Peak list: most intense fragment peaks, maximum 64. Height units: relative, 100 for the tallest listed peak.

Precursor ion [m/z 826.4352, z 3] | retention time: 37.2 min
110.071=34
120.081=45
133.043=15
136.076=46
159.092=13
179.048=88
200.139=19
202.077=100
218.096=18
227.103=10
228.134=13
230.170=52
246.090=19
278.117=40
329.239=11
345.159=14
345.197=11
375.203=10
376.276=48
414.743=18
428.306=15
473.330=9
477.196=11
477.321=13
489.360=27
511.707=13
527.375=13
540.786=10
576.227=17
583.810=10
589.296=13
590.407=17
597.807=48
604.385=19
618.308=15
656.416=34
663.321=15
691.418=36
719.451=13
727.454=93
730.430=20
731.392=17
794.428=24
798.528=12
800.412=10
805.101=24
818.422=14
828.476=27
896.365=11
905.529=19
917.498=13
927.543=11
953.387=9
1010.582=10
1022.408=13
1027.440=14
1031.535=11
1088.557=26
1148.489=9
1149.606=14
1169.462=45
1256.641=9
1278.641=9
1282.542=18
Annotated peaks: immonium H = 110.07 | immonium F = 120.08 | immonium W = 159.09 | intact tag = 230.17 | b1 = 345.20 | y1 = 376.28 | y5^2 = 414.74 | y2 = 489.36 | y3 = 604.39 | b3 = 618.31 | y4 = 691.42 | b4 = 731.39 | b5-18 = 800.41 | precursor-64^3 = 805.10 | b5 = 818.42 | y5 = 828.48 | b6 = 917.50 | y6 = 927.54 | y7-64 = 1010.58 | b8 = 1031.54 | b9 = 1088.56 | b11 = 1256.64
Leading candidate: (+229.16)-DWSISVGGGPAFM(+15.99)VHSDLK(+229.16) - near certain, 99%
PTMs: a TMT 6/10/11-plex tag on the N-terminus, oxidation on M13 and a TMT 6/10/11-plex tag on K19
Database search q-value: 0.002
Source protein: OmpA family protein (EU348_05915, A0A411DK75)
Location: 54-72
Measured neutral mass: 2476.284 Da
Stretches of unproven order: W2-S3, P10-A11, F12-M13

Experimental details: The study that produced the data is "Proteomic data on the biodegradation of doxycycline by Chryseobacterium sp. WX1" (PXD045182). Biological source: Chryseobacterium sp. P567. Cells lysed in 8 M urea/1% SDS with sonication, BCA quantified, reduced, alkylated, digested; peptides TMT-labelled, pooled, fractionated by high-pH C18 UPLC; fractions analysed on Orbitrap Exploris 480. Conditions of this sample: strain: WX1; material: cells; time: 24 h; medium: doxycycline degradation medium. Enzymatic digestion was performed using trypsin. MS/MS on Orbitrap Exploris 480, fragmentation by HCD.